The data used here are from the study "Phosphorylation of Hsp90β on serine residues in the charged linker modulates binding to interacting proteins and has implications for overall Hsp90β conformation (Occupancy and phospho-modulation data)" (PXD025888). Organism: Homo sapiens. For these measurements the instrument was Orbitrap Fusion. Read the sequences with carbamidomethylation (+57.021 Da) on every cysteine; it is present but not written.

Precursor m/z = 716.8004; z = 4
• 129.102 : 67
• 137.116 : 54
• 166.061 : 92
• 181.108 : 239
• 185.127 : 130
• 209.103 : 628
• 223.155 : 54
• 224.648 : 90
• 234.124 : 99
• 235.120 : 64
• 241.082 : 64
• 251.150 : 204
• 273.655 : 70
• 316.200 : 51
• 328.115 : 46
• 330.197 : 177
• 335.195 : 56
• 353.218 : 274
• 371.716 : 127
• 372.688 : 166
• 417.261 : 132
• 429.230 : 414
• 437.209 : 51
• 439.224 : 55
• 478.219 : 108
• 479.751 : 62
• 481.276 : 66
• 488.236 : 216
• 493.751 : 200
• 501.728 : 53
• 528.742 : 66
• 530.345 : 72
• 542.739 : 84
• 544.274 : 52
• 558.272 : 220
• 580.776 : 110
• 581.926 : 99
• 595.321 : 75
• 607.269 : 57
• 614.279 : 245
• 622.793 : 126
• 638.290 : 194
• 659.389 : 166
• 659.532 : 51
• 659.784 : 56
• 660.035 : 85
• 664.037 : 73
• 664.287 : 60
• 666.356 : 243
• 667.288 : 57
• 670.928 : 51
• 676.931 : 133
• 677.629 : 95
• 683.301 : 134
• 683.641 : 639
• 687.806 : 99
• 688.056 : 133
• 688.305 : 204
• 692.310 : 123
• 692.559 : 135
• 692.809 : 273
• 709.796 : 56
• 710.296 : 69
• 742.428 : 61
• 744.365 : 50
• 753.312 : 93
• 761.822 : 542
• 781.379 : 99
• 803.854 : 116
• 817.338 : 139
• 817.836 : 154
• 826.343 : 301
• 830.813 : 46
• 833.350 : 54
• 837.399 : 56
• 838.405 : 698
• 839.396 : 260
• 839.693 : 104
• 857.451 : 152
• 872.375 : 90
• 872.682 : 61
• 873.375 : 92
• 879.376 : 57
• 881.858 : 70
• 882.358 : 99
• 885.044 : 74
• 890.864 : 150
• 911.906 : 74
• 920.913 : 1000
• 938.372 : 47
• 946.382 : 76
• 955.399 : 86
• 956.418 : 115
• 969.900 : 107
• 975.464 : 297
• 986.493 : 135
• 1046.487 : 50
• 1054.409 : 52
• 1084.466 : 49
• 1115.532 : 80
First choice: LHR[Label:13C(6)15N(4)]IET[Phospho]DEEESCDNAHGDANQPAR[Label:13C(6)15N(4)]
Reliability: high
Error: -0.2 ppm
Share of listed intensity explained: 60%
From protein: Remodeling and spacing factor 1 (RSF1, Q96T23)
Residues: 1300-1323
Protein's organism: Homo sapiens
Measured neutral mass: 2863.172 Da
Fragment assignments: 185.13 is y1, 353.22 is y3, 481.28 is y4, 595.32 is y5, 666.36 is y6, 781.38 is y7, 838.41 is y8, 975.46 is y9, 488.24 is y9^2, 580.78 is y11^2, 638.29 is y12^2, 761.82 is y14^2, 826.34 is y15^2, 890.86 is y16^2, 251.15 is b2, 417.26 is b3, 530.35 is b4, 659.39 is b5, 330.20 is b5^2, 478.22 is b7^2, 1084.47 is b8, 542.74 is b8^2, 709.80 is y13-NH3^2, 753.31 is y14-NH3^2, 817.34 is y15-H2O^2, 817.84 is y15-NH3^2, 881.86 is y16-H2O^2, 882.36 is y16-NH3^2, 946.38 is y17-H2O^2, 1054.41 is y19-H3PO4^2, 742.43 is b6-H3PO4, 371.72 is b6-H3PO4^2, 857.45 is b7-H3PO4, 429.23 is b7-H3PO4^2, 986.49 is b8-H3PO4, 493.75 is b8-H3PO4^2, 1115.53 is b9-H3PO4, 558.27 is b9-H3PO4^2, 622.79 is b10-H3PO4^2, 223.16 is a2, 692.31 is p-H3PO4^4, 955.40 is p^3, 181.11 is internal-AH-CO, 209.10 is internal-AH, 692.56 is p-H3PO4^4 M+1, 692.81 is p-H3PO4^4 M+2, 710.30 is y13-NH3^2 M+1, 839.40 is y8 M+1